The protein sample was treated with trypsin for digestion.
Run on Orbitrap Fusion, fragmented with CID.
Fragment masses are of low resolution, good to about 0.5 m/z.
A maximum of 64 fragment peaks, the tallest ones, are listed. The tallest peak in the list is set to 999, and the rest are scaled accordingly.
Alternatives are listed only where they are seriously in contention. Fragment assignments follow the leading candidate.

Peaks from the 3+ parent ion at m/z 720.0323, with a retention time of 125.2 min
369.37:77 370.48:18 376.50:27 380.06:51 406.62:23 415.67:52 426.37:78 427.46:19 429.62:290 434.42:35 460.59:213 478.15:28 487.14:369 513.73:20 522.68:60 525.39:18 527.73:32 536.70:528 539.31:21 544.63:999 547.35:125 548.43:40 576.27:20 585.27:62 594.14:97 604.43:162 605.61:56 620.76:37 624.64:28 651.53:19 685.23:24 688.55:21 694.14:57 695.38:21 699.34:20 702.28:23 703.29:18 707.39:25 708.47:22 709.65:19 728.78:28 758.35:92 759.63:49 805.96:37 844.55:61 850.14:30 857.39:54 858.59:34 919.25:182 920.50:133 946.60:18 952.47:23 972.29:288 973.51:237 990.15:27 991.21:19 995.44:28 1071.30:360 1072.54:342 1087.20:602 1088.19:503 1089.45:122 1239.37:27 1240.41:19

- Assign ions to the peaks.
  - y8++, 460.59
- b9++, 536.70
- y10++, 544.63
- b3, 547.35
- b3 13C, 548.43
- y11++, 594.14
- b4, 604.43
- b4 13C, 605.61
- y6, 707.39
- b6, 758.35
- b7, 857.39
- y8, 919.25
- b8, 972.29
- b9, 1071.30
- y10, 1087.20
- y10 13C, 1088.19

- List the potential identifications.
  (+229.16)-GFIGPGVDVPAPDMNTGER
Posterior probability: 99%

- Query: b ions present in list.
  b3, b4, b6, b7, b8 and b9.

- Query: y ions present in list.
  y6, y8, y10 and y11.

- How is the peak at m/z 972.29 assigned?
  Peak m/z 972.29 -> b8: the first 8 residues (GFIGPGVD), charge 1+.